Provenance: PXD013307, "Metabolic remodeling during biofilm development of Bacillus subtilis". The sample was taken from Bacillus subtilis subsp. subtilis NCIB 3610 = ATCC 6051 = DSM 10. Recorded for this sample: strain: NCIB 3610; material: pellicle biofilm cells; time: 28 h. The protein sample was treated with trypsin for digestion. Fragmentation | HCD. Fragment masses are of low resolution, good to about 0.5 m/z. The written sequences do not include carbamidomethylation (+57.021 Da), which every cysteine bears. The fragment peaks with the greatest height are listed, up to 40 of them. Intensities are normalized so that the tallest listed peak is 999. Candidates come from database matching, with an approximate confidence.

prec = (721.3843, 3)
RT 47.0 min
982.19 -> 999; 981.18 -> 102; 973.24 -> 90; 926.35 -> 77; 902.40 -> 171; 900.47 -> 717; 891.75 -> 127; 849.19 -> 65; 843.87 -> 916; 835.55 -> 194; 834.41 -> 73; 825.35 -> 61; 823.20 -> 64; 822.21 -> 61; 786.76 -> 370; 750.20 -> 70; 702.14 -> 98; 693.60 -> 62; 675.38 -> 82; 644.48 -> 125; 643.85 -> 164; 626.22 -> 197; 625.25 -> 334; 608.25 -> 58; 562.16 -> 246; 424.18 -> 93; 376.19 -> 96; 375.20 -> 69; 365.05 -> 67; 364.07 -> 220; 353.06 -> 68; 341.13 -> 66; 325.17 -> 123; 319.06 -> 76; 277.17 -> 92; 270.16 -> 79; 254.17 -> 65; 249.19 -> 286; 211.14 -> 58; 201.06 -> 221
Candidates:
1. SIYLNGLDINRYDHLSIR [probable]
Elemental formula: C96H152N28O29
Calculated monoisotopic mass: 2161.1280 Da
Explained intensity: 47%
Interpreted peaks: b2 at 201.06; y2-H2O at 270.16; b3 at 364.07; b3 iso1 at 365.05; y3 at 375.20; y5-NH3 at 608.25; y5 at 625.25; y10(2+) at 643.85; y13(2+) at 786.76; y14-H2O(2+) at 834.41; y14(2+) at 843.87; y15(2+) at 900.47; y16(2+) at 981.18